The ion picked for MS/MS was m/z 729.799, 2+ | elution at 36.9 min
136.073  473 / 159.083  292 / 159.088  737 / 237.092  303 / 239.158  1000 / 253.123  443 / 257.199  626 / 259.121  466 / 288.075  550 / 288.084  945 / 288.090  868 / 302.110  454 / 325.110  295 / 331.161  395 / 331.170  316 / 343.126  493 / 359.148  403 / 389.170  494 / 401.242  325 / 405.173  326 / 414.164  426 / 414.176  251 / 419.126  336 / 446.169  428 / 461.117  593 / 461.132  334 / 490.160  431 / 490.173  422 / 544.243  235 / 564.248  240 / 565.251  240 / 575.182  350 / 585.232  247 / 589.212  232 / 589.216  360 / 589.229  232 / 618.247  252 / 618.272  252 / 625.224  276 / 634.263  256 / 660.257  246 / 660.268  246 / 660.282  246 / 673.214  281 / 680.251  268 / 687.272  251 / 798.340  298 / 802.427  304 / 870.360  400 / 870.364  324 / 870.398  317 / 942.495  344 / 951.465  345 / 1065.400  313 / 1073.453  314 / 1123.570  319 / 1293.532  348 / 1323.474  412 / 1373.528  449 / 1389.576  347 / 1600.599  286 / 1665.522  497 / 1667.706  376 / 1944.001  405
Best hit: DDGMAVATGSWDSF
How sure: very likely, 90%
Intensity explained: 13%; Bonds covered: 6 of 13; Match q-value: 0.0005; Measured neutral mass: 1457.583 Da; Stretches of unproven order: D1-G3, T8-D12, S13-F14
Interpreted peaks: y2 at 253.123; y8 at 870.364; b3 at 288.084; b4 at 419.126; b5 at 490.160; b6 at 589.229; b7 at 660.268; b11-H2O at 1073.453

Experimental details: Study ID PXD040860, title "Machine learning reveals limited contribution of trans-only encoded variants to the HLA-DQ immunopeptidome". The sample derives from Homo sapiens. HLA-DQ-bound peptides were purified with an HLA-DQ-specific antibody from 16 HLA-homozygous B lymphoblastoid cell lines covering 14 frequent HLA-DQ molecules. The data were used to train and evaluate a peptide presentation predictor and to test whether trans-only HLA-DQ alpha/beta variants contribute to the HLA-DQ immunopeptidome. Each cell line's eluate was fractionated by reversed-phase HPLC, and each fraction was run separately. Sample conditions: run type: fraction series; strain: IHW09090; material: HLA-homozygous B lymphoblastoid cells; medium: RPMI with 15% fetal bovine serum and sodium pyruvate; extract: HLA-DQ-bound peptides (SPVL3 antibody affinity eluate); fraction: RP-HPLC fraction 24. The peptides went into the measurement without being digested by a protease. Measurements were performed with TripleTOF 5600 as the instrument.